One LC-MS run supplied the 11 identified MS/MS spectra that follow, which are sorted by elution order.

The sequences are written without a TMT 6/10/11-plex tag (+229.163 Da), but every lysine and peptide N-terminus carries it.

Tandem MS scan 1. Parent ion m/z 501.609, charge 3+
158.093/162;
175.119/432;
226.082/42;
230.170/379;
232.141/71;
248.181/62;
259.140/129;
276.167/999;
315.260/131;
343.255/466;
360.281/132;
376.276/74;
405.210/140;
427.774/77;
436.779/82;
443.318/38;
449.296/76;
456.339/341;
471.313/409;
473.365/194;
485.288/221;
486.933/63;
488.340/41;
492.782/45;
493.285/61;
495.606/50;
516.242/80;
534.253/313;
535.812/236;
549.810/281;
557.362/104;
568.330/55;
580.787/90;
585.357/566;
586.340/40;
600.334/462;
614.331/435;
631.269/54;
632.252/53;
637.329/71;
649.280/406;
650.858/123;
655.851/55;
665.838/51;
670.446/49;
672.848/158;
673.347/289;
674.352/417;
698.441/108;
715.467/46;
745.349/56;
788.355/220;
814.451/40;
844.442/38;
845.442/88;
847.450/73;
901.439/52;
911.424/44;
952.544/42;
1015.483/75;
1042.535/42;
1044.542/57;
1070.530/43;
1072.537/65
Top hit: LQNIRDEETR (99%)
Share of listed intensity explained: 64%; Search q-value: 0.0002; Measured neutral mass: 1501.805 Da; Order taken from the database: none
Fragment ions: {"276.167": "y2", "585.357": "b3", "343.255": "b1", "614.331": "b8^2", "175.119": "y1", "471.313": "b2", "649.280": "y5", "230.170": "cleaved tag", "534.253": "y4", "549.810": "b7^2", "485.288": "b6^2", "788.355": "y6-NH3", "158.093": "y1-NH3", "405.210": "y3", "315.260": "a1", "259.140": "y2-NH3", "698.441": "b4", "557.362": "a3", "580.787": "y9^2", "516.242": "y4-H2O", "427.774": "b5^2", "1015.483": "y8-NH3", "655.851": "b9-H2O^2", "568.330": "b3-NH3", "631.269": "y5-H2O", "632.252": "y5-NH3", "901.439": "y7-NH3", "495.606": "prec-H2O^3", "670.446": "a4", "952.544": "b6-NH3", "443.318": "a2"}

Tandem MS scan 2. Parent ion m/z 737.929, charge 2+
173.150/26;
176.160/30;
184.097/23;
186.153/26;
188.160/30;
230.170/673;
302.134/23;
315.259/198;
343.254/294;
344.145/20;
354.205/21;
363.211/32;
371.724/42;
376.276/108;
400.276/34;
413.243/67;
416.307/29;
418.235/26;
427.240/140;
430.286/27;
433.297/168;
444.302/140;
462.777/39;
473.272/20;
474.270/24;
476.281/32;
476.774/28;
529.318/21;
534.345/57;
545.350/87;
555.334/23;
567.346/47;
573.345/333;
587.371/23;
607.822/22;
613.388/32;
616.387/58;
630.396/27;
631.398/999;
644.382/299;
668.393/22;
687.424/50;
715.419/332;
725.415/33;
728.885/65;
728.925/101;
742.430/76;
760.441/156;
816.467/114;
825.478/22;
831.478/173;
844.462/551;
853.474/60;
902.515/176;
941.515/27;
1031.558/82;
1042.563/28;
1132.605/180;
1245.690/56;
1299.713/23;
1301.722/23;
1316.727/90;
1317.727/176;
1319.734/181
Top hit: LTEAAEPTGK (99%)
Share of listed intensity explained: 78%; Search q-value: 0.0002; Measured neutral mass: 1473.843 Da; Order taken from the database: none
Fragment ions: {"631.398": "y4", "230.170": "cleaved tag", "844.462": "b6", "573.345": "b3", "715.419": "b5", "644.382": "b4", "343.254": "b1", "315.259": "a1", "1132.605": "y9", "902.515": "y7", "831.478": "y6", "433.297": "y2", "760.441": "y5", "444.302": "b2", "816.467": "a6", "376.276": "y1", "728.925": "prec-H2O^2", "545.350": "a3", "1031.558": "y8", "742.430": "y5-H2O", "616.387": "a4", "534.345": "y3", "687.424": "a5", "613.388": "y4-H2O", "416.307": "a2", "1042.563": "b8", "941.515": "b7", "302.134": "int TEA", "555.334": "b3-H2O"}

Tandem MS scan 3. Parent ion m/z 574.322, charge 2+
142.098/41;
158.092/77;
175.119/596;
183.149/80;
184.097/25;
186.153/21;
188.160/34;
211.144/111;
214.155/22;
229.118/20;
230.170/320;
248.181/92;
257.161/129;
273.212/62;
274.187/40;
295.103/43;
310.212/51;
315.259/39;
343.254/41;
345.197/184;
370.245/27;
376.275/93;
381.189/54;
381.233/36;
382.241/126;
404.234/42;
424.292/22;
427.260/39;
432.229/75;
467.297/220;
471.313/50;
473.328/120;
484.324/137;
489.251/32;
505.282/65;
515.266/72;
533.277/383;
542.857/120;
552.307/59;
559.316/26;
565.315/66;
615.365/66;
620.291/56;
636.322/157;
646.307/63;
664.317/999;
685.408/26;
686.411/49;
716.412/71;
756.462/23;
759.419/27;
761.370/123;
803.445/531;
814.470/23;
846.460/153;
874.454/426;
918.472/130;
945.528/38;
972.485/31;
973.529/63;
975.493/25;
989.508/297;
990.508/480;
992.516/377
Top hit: DSTMPLVR (99%)
Share of listed intensity explained: 66%; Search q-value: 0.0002; Measured neutral mass: 1146.629 Da; Order taken from the database: none
Fragment ions: {"664.317": "b4", "175.119": "y1", "803.445": "y7", "874.454": "b6", "533.277": "b3", "230.170": "cleaved tag", "467.297": "y4-NH3", "345.197": "b1", "636.322": "a4", "846.460": "a6", "484.324": "y4", "257.161": "y2-NH3", "761.370": "b5", "211.144": "int PL", "183.149": "int PL-CO", "158.092": "y1-NH3", "432.229": "b2", "515.266": "b3-H2O", "716.412": "y6", "615.365": "y5", "565.315": "prec-H2O^2", "505.282": "a3", "646.307": "b4-H2O", "973.529": "b7", "310.212": "int PLV", "404.234": "a2", "274.187": "y2", "945.528": "a7", "370.245": "y3-NH3"}

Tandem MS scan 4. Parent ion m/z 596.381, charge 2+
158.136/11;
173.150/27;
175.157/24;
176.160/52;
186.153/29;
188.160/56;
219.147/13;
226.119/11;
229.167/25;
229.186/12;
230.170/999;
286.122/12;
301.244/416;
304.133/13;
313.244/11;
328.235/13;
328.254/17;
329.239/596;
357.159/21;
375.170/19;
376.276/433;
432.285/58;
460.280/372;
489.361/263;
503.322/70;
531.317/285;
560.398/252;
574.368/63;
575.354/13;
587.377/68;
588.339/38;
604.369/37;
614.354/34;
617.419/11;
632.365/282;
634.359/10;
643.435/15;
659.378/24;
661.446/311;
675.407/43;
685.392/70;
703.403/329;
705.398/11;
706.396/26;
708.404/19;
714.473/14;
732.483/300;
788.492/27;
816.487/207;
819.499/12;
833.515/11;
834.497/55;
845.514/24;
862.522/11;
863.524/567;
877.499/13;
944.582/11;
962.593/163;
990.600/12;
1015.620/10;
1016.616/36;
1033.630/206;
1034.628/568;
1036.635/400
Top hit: VMATALK (99%)
Share of listed intensity explained: 75%; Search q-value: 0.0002; Measured neutral mass: 1190.747 Da; Order taken from the database: none
Fragment ions: {"230.170": "cleaved tag", "329.239": "b1", "863.524": "y6", "376.276": "y1", "301.244": "a1", "460.280": "b2", "703.403": "b5", "661.446": "y4", "732.483": "y5", "531.317": "b3", "632.365": "b4", "489.361": "y2", "560.398": "y3", "816.487": "b6", "503.322": "a3", "685.392": "b5-H2O", "587.377": "prec-H2O^2", "432.285": "a2", "675.407": "a5", "604.369": "a4", "614.354": "b4-H2O", "788.492": "a6", "845.514": "y6-H2O", "375.170": "int MATA", "643.435": "y4-H2O", "714.473": "y5-H2O", "304.133": "int MAT", "286.122": "int MAT-H2O"}

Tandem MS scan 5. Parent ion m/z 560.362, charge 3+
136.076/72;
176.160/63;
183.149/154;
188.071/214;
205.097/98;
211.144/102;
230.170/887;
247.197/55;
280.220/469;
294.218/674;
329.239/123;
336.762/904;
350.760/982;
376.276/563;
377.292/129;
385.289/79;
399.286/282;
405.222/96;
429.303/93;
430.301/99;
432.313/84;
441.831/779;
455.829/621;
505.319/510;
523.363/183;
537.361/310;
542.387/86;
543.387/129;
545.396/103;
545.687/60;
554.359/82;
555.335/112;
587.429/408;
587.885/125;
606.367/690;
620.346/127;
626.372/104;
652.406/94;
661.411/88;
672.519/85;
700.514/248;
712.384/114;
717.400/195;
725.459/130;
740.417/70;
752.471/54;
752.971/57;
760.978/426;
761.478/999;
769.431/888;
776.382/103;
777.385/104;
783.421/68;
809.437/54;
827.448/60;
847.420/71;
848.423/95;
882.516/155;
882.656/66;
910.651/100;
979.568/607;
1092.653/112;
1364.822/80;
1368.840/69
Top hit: KLPIYTEK (99%)
Share of listed intensity explained: 56%; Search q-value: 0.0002; Measured neutral mass: 1678.064 Da; Order taken from the database: none
Fragment ions: {"350.760": "b2^2", "769.431": "y4", "230.170": "cleaved tag", "606.367": "y3", "294.218": "b1^2", "455.829": "b4^2", "979.568": "y6", "376.276": "y1", "505.319": "y2", "587.429": "b1", "537.361": "b5^2", "399.286": "b3^2", "700.514": "b2", "882.516": "y5", "183.149": "int LP-CO", "587.885": "b6^2", "1092.653": "y7", "211.144": "int LP", "910.651": "b4", "652.406": "b7^2", "672.519": "a2", "554.359": "prec-H2O^3", "136.076": "imm Y", "882.656": "a4"}
Apparently also in the isolation window: M(ox)NGLDAIPDEK (3+, m/z 559.64): y3 620.346, y4 717.400, b5 776.382, b6 847.420

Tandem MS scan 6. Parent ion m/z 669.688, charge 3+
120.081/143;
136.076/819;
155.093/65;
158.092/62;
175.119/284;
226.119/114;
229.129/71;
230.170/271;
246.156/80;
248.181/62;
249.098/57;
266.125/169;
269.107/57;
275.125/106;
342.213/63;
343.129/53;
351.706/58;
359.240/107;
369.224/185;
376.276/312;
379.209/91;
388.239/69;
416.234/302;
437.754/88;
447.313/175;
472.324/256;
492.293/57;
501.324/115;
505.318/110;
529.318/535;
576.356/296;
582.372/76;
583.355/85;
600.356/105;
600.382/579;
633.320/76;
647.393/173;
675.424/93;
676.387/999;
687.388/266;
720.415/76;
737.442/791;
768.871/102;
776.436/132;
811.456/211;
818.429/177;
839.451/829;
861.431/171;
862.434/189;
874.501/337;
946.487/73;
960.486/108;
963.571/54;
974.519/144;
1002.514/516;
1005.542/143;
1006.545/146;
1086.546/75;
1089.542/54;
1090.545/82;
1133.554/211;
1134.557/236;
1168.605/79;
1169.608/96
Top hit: GELFYYMHHQILAR (99%)
Share of listed intensity explained: 74%; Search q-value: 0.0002; Measured neutral mass: 2006.042 Da; Order taken from the database: G1-E2
Fragment ions: {"676.387": "b4", "839.451": "b5", "136.076": "imm Y", "737.442": "y6", "600.382": "y5", "529.318": "b3", "1002.514": "b6", "874.501": "y7", "416.234": "b2", "175.119": "y1", "230.170": "cleaved tag", "472.324": "y4", "1134.557": "b7 M+1", "1133.554": "b7", "811.456": "a5", "369.224": "y6^2", "266.125": "int HQ", "1006.545": "y8 M+1", "974.519": "a6", "1005.542": "y8", "120.081": "imm F", "501.324": "a3", "359.240": "y3", "275.125": "int HH", "1169.608": "y9 M+1", "379.209": "int HQI", "437.754": "y7^2", "583.355": "y5-NH3", "246.156": "y2", "1168.605": "y9", "720.415": "y6-NH3", "229.129": "y2-NH3", "388.239": "a2", "342.213": "y3-NH3", "158.092": "y1-NH3", "492.293": "int HQIL", "269.107": "int MH"}

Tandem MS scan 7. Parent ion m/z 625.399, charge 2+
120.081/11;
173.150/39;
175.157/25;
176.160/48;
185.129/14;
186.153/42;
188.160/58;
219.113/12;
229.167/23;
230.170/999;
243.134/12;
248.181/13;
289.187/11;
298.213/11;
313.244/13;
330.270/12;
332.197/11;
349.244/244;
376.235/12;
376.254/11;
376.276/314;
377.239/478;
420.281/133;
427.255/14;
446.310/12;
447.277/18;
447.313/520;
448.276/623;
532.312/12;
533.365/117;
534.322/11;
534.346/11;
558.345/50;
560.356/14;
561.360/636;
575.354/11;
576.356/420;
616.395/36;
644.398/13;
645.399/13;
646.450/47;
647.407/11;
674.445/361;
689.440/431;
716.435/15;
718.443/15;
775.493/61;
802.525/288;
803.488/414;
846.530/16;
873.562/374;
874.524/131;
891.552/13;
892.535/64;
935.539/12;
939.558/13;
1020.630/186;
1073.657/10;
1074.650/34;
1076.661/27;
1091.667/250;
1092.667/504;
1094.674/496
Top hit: FALLEAK (99%)
Share of listed intensity explained: 76%; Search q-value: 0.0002; Measured neutral mass: 1248.783 Da; Order taken from the database: none
Fragment ions: {"230.170": "cleaved tag", "561.360": "b3", "448.276": "b2", "447.313": "y2", "377.239": "b1", "689.440": "y4", "576.356": "y3", "803.488": "b5", "873.562": "y6", "674.445": "b4", "376.276": "y1", "802.525": "y5", "349.244": "a1", "420.281": "a2", "874.524": "b6", "533.365": "a3", "775.493": "a5", "558.345": "y3-H2O", "646.450": "a4", "616.395": "prec-H2O^2", "846.530": "a6", "427.255": "int ALLE", "185.129": "int AL", "243.134": "int LE", "298.213": "int ALL", "120.081": "imm F"}

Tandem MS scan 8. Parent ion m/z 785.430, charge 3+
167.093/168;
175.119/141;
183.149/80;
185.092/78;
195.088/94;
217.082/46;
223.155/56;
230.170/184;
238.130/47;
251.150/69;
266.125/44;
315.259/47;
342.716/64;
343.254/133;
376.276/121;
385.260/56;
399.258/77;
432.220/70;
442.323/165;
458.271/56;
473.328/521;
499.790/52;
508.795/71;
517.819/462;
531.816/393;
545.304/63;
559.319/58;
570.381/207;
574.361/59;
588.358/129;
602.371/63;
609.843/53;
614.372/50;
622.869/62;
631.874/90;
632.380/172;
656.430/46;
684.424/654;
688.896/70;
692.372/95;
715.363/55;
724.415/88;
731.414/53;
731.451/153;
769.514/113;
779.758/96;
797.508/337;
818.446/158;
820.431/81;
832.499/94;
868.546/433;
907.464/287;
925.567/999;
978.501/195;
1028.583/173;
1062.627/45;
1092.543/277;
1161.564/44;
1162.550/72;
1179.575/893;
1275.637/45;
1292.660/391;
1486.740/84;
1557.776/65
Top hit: LVQNIAGHLSNASQFLQER (99%)
Share of listed intensity explained: 73%; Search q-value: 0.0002; Measured neutral mass: 2353.268 Da; Order taken from the database: Q17-E18
Fragment ions: {"925.567": "b7", "1179.575": "y10", "684.424": "b4", "868.546": "b6", "531.816": "b8^2", "1292.660": "y11", "797.508": "b5", "907.464": "y7", "1092.543": "y9", "570.381": "b3", "978.501": "y8", "230.170": "cleaved tag", "167.093": "int GH-CO", "442.323": "b2", "175.119": "y1", "343.254": "b1", "588.358": "b9^2", "769.514": "a5", "779.758": "prec-NH3^3", "692.372": "y5", "195.088": "int GH", "631.874": "b10^2", "724.415": "b12^2", "1486.740": "y13", "820.431": "y6", "1162.550": "y10-NH3", "688.896": "b11^2", "432.220": "y3", "251.150": "int HL", "1557.776": "y14", "545.304": "y4", "622.869": "b10-H2O^2", "223.155": "int HL-CO", "715.363": "y12^2", "315.259": "a1", "656.430": "a4", "1062.627": "b8", "1275.637": "y11-NH3", "266.125": "int AGH", "1161.564": "y10-H2O"}

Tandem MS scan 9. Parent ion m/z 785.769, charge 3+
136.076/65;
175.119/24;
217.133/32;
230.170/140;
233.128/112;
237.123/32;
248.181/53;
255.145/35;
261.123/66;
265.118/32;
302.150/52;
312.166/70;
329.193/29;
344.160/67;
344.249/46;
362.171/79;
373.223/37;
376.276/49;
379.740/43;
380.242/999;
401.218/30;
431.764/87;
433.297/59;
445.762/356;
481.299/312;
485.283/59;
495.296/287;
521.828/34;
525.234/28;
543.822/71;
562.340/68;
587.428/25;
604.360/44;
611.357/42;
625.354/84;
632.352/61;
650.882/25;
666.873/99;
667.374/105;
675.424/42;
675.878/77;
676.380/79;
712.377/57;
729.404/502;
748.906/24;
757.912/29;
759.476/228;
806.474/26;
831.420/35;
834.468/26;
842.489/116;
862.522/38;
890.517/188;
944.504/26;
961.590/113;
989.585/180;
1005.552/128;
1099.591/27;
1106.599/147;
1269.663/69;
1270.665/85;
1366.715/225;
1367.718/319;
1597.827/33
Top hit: KGDMVPYTYLPFGVGPR (99%)
Share of listed intensity explained: 82%; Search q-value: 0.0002; Measured neutral mass: 2354.285 Da; Order taken from the database: G2-D3, G13-V14, G15-P16
Fragment ions: {"380.242": "b3^2", "729.404": "y7", "445.762": "b4^2", "1367.718": "y12 M+1", "495.296": "b5^2", "759.476": "b3", "1366.715": "y12", "890.517": "b4", "989.585": "b5", "1106.599": "y10", "230.170": "cleaved tag", "1005.552": "y9", "842.489": "y8", "961.590": "a5", "233.128": "int PY-CO", "667.374": "b8-H2O^2 M+1", "666.873": "b8-H2O^2", "1270.665": "y11 M+1", "625.354": "b7^2", "676.380": "b8^2 M+1", "362.171": "int PYT", "675.878": "b8^2", "543.822": "b6^2", "312.166": "y3-NH3", "1269.663": "y11", "344.160": "int PYT-H2O", "261.123": "int PY", "136.076": "imm Y", "632.352": "y6", "485.283": "y5", "712.377": "y7-NH3", "302.150": "int PFG", "862.522": "a4", "255.145": "y2-NH3", "237.123": "int YT-CO", "265.118": "int YT", "401.218": "int PFGV", "329.193": "y3", "525.234": "int PYTY", "587.428": "b1", "175.119": "y1"}

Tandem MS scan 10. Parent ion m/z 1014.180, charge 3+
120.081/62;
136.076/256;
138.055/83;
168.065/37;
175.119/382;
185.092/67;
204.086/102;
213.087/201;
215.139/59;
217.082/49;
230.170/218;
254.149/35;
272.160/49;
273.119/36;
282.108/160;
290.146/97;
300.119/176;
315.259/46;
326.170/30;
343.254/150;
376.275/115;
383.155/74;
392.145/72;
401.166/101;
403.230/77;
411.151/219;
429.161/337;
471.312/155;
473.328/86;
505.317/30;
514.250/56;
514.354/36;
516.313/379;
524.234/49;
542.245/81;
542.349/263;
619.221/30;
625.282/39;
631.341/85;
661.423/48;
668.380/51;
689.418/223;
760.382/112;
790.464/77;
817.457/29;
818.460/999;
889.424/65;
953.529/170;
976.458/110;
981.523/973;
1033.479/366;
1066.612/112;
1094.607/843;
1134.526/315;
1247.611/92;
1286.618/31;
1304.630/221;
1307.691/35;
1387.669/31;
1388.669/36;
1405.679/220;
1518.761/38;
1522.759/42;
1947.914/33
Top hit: IQAFEYIPDSEITGLTGSEEDLLDR (99%)
Share of listed intensity explained: 87%; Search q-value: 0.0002; Measured neutral mass: 3039.518 Da; Order taken from the database: P8-E11
Fragment ions: {"818.460": "b5", "981.523": "b6", "1094.607": "b7", "175.119": "y1", "516.313": "y4", "1033.479": "y9", "429.161": "int PDSE", "1134.526": "y10", "542.349": "b3", "136.076": "imm Y", "689.418": "b4", "1304.630": "y12", "1405.679": "y13", "230.170": "cleaved tag", "213.087": "int PD", "300.119": "int PDS", "953.529": "a6", "282.108": "int PDS-H2O", "471.312": "b2", "343.254": "b1", "760.382": "y6", "1066.612": "a7", "976.458": "y8", "290.146": "y2", "1247.611": "y11", "631.341": "y5", "542.245": "int PDSEI", "790.464": "a5", "403.230": "y3", "185.092": "int PD-CO", "889.424": "y7", "120.081": "imm F", "215.139": "int IT", "272.160": "int ITG", "217.082": "int SE", "661.423": "a4", "315.259": "a1", "1522.759": "b11", "1518.761": "y14", "273.119": "y2-NH3", "1388.669": "y13-H2O M+1", "514.354": "a3", "254.149": "int ITG-H2O", "1387.669": "y13-H2O", "1286.618": "y12-H2O", "326.170": "int IPD"}

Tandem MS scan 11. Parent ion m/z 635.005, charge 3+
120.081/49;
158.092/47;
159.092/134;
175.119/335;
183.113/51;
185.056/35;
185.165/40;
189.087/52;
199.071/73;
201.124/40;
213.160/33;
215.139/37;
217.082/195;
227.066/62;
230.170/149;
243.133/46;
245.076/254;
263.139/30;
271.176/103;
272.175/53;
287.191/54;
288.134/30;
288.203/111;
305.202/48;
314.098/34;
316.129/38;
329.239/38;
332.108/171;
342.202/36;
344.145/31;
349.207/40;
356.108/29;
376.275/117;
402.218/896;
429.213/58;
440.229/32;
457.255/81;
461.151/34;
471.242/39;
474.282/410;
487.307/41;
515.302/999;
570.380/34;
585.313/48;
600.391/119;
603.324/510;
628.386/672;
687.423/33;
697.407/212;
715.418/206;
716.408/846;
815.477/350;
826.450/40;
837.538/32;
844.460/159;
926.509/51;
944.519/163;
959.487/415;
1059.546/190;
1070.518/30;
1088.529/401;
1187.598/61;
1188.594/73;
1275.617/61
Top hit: GDLLSEDEVLEWLR (99%)
Share of listed intensity explained: 95%; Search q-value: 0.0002; Measured neutral mass: 1901.993 Da; Order taken from the database: none
Fragment ions: {"515.302": "b3", "402.218": "b2", "716.408": "y5", "628.386": "b4", "603.324": "y4", "959.487": "b7", "474.282": "y3", "1088.529": "b8", "815.477": "y6", "175.119": "y1", "245.076": "int ED", "697.407": "b5-H2O", "715.418": "b5", "217.082": "int SE", "1059.546": "y8", "332.108": "int SED", "944.519": "y7", "844.460": "b6", "230.170": "cleaved tag", "159.092": "imm W", "600.391": "a4", "288.203": "y2", "271.176": "y2-NH3", "457.255": "y3-NH3", "199.071": "int SE-H2O", "1188.594": "y9", "227.066": "int ED-H2O", "1275.617": "y10", "1187.598": "b9", "429.213": "int LEW", "287.191": "b1", "189.087": "int SE-CO", "183.113": "int LS-H2O", "926.509": "y7-H2O", "585.313": "y4-H2O", "158.092": "y1-NH3", "243.133": "int LE", "487.307": "a3", "201.124": "int LS", "826.450": "b6-H2O", "185.165": "int VL-CO", "471.242": "int EVLE", "316.129": "int EW", "215.139": "int LE-CO", "342.202": "int DLL", "461.151": "int SEDE", "314.098": "int SED-H2O", "213.160": "int VL", "687.423": "a5", "344.145": "int DEV", "1070.518": "b8-H2O", "288.134": "int EW-CO"}

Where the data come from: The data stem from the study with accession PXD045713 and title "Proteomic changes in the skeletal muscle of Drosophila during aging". The sample comes from Drosophila melanogaster. Enzymatic digestion was performed using trypsin. Instrument: Orbitrap Fusion, HCD.